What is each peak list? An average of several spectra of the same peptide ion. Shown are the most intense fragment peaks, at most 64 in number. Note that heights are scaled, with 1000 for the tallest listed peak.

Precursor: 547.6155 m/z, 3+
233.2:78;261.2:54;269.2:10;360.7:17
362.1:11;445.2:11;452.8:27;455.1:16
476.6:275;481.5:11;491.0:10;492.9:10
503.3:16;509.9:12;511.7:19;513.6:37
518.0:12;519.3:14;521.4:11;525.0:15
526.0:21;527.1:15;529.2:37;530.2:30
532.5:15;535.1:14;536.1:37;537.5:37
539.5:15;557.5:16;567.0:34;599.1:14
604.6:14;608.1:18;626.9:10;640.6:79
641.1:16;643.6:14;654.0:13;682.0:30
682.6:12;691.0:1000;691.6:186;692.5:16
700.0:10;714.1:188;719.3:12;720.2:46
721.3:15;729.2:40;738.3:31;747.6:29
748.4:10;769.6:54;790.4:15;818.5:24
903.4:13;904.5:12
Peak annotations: y6 720.2, y10^2 567.0, y11^2 +F 640.6, y12^2 +T 691.0, y13^2 +I 747.6, b2 +FI 261.2, y12-18^2 682.0, a2 233.2, y6+i 721.3
ID: FITFIDALYDTHGK, probability 99%
PTMs: none
Monoisotopic mass: 1639.8246 Da
Protein's organism: Schizosaccharomyces pombe
Residues the ladder does not order: I5-L8, Y9-K14

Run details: Sample from Schizosaccharomyces pombe. The technique used to fragment the peptides was CID. Low-resolution MS/MS; allow 0.5 m/z on fragment masses.